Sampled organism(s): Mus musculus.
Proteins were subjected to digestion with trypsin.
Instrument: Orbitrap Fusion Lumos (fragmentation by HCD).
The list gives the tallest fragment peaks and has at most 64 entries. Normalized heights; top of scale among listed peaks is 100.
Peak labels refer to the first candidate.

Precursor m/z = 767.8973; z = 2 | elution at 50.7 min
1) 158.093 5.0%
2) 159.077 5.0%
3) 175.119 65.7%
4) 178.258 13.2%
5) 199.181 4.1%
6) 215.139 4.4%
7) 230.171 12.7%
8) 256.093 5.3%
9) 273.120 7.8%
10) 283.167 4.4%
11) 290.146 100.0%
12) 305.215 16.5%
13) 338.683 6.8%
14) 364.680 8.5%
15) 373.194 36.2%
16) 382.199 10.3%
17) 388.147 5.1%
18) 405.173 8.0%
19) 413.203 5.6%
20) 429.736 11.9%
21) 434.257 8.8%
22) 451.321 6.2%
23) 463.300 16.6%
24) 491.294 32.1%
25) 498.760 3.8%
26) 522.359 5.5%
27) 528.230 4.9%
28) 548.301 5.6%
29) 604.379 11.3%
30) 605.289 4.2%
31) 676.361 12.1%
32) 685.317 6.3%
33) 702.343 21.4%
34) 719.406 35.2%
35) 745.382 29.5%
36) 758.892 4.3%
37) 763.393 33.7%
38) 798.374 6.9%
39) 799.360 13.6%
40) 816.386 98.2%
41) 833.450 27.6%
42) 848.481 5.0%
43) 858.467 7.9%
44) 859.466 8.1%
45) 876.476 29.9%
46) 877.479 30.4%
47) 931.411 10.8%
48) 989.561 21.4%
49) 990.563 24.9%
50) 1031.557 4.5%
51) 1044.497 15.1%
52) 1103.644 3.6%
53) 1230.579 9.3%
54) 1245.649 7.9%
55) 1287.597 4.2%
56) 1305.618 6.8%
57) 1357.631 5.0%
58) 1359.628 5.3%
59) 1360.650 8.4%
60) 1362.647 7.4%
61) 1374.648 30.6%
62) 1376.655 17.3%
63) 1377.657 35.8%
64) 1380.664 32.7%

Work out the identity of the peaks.
- 158.093: y1-NH3
- 175.119: y1
- 273.120: y2-NH3
- 290.146: y2
- 305.215: tag ion
- 388.147: y3-NH3
- 405.173: y3
- 413.203: internal PTVD
- 463.300: a1
- 491.294: b1
- 528.230: internal PTVDD
- 604.379: b2
- 605.289: y5
- 685.317: y6-NH3
- 702.343: y6
- 719.406: b3
- 758.892: prec-H2O²⁺
- 798.374: y7-H2O
- 799.360: y7-NH3
- 816.386: y7
- 833.450: b4
- 931.411: y8
- 1031.557: b6
- 1044.497: y9
- 1245.649: b8

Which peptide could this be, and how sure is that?
(+304.21)-WIDNPTVDDR
Confidence: 99%
Could also be: none

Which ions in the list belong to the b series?
b1, b2, b3, b4, b6 and b8.

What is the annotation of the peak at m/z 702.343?
For m/z 702.343, the assignment is y6: the last 6 residues (PTVDDR), charge 1+.